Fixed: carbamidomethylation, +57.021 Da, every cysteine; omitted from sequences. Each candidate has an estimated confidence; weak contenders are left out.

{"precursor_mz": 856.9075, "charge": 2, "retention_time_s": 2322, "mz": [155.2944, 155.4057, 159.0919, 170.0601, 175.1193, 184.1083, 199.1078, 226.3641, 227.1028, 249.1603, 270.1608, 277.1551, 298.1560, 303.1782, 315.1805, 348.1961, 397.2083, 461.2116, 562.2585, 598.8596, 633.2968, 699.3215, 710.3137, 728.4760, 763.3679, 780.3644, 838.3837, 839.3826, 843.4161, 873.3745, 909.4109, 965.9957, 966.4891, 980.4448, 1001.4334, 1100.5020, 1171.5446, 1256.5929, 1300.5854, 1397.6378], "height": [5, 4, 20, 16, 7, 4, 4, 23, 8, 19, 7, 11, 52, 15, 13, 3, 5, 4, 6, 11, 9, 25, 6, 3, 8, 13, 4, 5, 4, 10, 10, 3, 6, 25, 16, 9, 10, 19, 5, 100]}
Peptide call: YHRYLAEFATGNDR (prob. 99%)
Intensity explained: 18%; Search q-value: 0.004; Organism: Homo sapiens; Stretches of unproven order: Y1-R3, Y4-L5, G11-D13
Assignments: 980.4448: y9, 1256.5929: y11, 780.3644: y7, 909.4109: y8, 633.2968: y6, 175.1193: y1, 562.2585: y5, 461.2116: y4

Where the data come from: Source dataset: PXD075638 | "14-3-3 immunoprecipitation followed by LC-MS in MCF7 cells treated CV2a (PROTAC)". The sample comes from Homo sapiens. Sample details: strain: MCF7; material: cells; extract: pan-14-3-3 immunoprecipitation. Proteolysis: trypsin. Peptides were fragmented with HCD and the spectra were recorded on Orbitrap Exploris 480.